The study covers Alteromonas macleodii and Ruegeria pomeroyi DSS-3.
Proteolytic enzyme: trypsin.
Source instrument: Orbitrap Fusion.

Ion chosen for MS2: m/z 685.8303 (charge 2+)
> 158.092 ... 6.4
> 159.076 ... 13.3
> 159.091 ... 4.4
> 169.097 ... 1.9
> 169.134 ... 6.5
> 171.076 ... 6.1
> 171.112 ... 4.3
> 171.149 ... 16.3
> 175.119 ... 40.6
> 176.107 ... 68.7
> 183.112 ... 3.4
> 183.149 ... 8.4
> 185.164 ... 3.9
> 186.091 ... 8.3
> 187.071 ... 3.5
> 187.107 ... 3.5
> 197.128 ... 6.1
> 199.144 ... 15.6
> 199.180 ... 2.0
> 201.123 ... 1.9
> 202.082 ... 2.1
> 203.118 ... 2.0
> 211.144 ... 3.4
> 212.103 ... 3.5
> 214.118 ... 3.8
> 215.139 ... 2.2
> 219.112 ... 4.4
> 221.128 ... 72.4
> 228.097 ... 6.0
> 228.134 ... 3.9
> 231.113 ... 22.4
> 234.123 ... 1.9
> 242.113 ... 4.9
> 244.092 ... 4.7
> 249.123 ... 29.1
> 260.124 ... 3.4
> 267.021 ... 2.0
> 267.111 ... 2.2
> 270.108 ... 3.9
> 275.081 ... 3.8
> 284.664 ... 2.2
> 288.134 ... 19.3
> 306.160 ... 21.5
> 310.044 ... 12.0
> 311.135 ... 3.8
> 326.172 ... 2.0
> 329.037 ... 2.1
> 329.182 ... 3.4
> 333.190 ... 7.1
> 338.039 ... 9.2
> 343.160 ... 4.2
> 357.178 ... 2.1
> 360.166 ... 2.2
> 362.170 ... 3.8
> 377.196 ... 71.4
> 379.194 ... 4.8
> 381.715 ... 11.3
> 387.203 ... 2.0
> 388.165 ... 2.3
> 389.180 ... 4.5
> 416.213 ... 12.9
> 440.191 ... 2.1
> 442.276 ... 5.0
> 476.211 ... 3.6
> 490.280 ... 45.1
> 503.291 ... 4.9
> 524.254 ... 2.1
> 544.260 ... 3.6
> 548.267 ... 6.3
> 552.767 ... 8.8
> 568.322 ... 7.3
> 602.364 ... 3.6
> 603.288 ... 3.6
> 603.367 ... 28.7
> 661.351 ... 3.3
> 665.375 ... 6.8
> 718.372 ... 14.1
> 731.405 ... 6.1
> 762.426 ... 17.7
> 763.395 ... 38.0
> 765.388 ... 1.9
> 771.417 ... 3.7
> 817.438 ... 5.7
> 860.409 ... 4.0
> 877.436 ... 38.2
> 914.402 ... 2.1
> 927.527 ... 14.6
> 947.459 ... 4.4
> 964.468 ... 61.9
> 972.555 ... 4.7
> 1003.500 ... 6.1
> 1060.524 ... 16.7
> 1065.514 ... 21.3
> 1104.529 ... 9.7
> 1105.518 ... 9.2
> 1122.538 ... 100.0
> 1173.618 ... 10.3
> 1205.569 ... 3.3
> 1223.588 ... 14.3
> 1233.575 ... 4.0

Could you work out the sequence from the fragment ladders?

The precursor sits at m/z 685.8303 with charge 2+, so the neutral mass is 1369.646 Da.

y ladder, read from the C-terminal end, beginning with water plus a proton (19.018):
y1 175.119: +156.101 = R
y2 306.160: +131.041 = M
y3 377.196: +71.036 = A
y4 490.280: +113.084 = L/I
y5 603.367: +113.087 = L/I
y6 763.395: +160.028 = C(+57.02)
y7 877.436: +114.041 = N
y8 964.468: +87.032 = S
y10 1122.538: +158.070 = perhaps A + S, or G + T (order unknown)
y11 1223.588: +101.050 = T
Subtract the last y ion from the whole peptide (MH+): 147.07 = F

Sequence with mass gaps: FT{158.070}SNC(cam)LLAMR. L is written for L/I.

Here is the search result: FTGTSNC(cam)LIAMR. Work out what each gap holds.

158.070 = GT (calculated 158.069)
Peptide mass: 1369.648 Da (calculated).

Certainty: confident
Peak annotations: 175.12 [y1 +R], 306.16 [y2 +M], 377.20 [y3 +A], 490.28 [y4 +I], 603.37 [y5 +L], 763.40 [y6 +C(cam)], 877.44 [y7 +N], 964.47 [y8 +S], 1122.54 [y10 +GT], 1223.59 [y11 +T], 249.12 [b2 +FT], 158.09 [y1-NH3], 360.17 [y3-NH3], 860.41 [y7-NH3], 524.25 [y9-H2O 2+], 1104.53 [y10-H2O], 1105.52 [y10-NH3], 552.77 [y10-H2O 2+], 1205.57 [y11-H2O], 603.29 [y11-H2O 2+], 231.11 [b2-H2O], 288.13 [b3-H2O], 389.18 [b4-H2O], 476.21 [b5-H2O], 221.13 [a2], 159.08 [int TG], 202.08 [int SN], 242.11 [int TGT-H2O], 260.12 [int TGT], 275.08 [int NC(cam)], 387.20 [int C(cam)LI], 388.17 [int NC(cam)L]